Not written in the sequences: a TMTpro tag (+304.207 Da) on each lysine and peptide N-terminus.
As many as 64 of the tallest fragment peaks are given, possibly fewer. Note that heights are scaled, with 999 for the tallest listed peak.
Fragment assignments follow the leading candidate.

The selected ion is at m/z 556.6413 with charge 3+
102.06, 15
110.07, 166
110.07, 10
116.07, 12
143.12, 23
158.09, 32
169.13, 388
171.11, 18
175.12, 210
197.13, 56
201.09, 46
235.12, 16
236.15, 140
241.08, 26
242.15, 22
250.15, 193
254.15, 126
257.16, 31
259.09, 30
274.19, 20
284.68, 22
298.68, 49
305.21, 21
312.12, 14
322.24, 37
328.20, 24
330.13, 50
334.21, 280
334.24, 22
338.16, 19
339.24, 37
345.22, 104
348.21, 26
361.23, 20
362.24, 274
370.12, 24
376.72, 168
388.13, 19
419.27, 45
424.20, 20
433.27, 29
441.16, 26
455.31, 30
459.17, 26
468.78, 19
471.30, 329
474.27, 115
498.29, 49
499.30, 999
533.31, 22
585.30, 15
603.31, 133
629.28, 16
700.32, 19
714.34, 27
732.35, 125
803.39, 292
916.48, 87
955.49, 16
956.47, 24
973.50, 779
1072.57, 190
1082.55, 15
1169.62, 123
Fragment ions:
y1 175.12
y2 274.19
y3 345.22
y4 474.27
y5 603.31
y6 732.35
y7 803.39
y8 916.48
y9 973.50
y10 1072.57
y11 1169.62
b1 362.24
b2 499.30
b2++ 250.15
b3++ 298.68
b4++ 348.21
b5++ 376.72
b6++ 433.27
b7++ 468.78
b8++ 533.31
y1-NH3 158.09
y2-NH3 257.16
y3-NH3 328.20
y5-H2O 585.30
y6-H2O 714.34
y9-H2O 955.49
y9-NH3 956.47
a1 334.24
a2 471.30
int. GL-CO 143.12
int. PV-CO 169.13
int. GL 171.11
int. PV 197.13
int. AE 201.09
int. HP 235.12
int. EE-H2O 241.08
int. GLA 242.15
int. PVG 254.15
int. EE 259.09
int. AEE-H2O 312.12
int. AEE 330.13
int. EEE-H2O 370.12
int. EEE 388.13
int. AEEE 459.17
imm(E) 102.06
imm(H) 110.07
whole tag 305.21
Peptide matches:
1. GHPVGLAEEEAVR (very strong)
Modified residues: only the fixed ones | Formula: C66[13C]7H119N19[15N]2O23 | Calculated monoisotopic mass: 1666.8963 Da | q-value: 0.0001 | Source protein: Tripartite motif-containing protein 14 (Trim14, Q8BVW3) | Observed mass: 1666.902 Da

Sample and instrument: Sampled organism(s): Mus musculus. Recorded for this sample: run type: fraction series; material: liver; fraction: 15. The enzyme used for digestion was trypsin. Peptides were fragmented with HCD and the spectra were recorded on Orbitrap Exploris 480.